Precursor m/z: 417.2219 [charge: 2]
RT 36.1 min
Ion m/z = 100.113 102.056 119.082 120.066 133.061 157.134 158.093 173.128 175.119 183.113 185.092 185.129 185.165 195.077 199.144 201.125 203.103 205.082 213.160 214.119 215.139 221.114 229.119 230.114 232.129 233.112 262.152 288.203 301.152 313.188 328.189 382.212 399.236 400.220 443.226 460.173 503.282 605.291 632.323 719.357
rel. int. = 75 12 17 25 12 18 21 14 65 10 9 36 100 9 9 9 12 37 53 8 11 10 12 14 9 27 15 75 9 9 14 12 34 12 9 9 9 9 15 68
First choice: TQAAAVATT [80%]
Annotated peaks: [(102.06, "y1-H2O"), (120.07, "y1"), (203.10, "y2-H2O"), (221.11, "y2"), (230.11, "b2"), (301.15, "b3"), (443.23, "b5")]

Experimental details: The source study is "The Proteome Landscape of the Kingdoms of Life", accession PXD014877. The sample: organism: Gallus gallus; fraction: high-pH fraction 7. The protein sample was treated with trypsin for digestion. Precursors were fragmented using HCD; instrument: Q Exactive.